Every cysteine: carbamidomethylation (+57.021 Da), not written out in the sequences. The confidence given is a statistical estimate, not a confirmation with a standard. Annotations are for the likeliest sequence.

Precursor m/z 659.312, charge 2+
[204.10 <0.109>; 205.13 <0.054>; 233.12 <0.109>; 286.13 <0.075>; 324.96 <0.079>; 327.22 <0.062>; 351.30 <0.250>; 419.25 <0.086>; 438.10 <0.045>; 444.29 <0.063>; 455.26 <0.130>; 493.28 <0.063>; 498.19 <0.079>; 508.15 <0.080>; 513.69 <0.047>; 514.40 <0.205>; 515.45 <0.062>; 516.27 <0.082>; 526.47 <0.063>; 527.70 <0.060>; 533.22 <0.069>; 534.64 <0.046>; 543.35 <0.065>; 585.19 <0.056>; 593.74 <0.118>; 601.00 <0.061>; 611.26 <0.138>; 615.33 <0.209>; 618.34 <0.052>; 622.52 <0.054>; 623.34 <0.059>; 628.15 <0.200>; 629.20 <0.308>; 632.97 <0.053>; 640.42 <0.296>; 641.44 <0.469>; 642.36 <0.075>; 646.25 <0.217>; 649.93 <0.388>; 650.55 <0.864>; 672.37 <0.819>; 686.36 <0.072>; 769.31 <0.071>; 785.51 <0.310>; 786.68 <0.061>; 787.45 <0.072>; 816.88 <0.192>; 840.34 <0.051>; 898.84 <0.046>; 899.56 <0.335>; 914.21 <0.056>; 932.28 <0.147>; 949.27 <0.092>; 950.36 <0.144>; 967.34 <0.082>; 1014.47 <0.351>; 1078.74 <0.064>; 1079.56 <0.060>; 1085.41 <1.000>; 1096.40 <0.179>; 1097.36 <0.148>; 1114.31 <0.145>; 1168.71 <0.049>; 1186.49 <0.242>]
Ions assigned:
m/z 204.10: y2
m/z 233.12: b2
m/z 286.13: b3-H2O
m/z 351.30: y3
m/z 419.25: b4
m/z 508.15: y9^2
m/z 514.40: y4
m/z 515.45: y4 isotope
m/z 516.27: b5-NH3
m/z 533.22: b5
m/z 543.35: y10^2
m/z 593.74: y11^2
m/z 615.33: y5
m/z 618.34: a6
m/z 628.15: b6-H2O
m/z 629.20: b6-NH3
m/z 646.25: b6
m/z 650.55: precursor-H2O^2
m/z 672.37: y6
m/z 686.36: b7-NH3
m/z 785.51: y7
m/z 786.68: y7 isotope
m/z 787.45: b8-NH3
m/z 899.56: y8
m/z 949.27: b9-H2O
m/z 950.36: b9-NH3
m/z 967.34: b9
m/z 1014.47: y9
m/z 1085.41: y10
m/z 1096.40: b10-H2O
m/z 1097.36: b10-H2O isotope
m/z 1114.31: b10
m/z 1168.71: y11-H2O
m/z 1186.49: y11
Possible identities: {"MTADNLGTYFGK": "almost certain, 99%"}
Modifications: none
Molecular formula: C58H88N14O19S
Calculated monoisotopic mass: 1316.6071 Da
Cleavages seen: 10 of 11
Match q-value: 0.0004
Termini: one end was not made by the enzyme

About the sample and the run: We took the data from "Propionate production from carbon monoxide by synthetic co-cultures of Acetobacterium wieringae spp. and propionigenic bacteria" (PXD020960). The study's record names Acetobacterium wieringae and Anaerotignum neopropionicum DSM 3847. Protein cleavage by trypsin. Instrument: LTQ Orbitrap (fragmentation by CID). Low-resolution MS/MS; allow 0.5 m/z on fragment masses.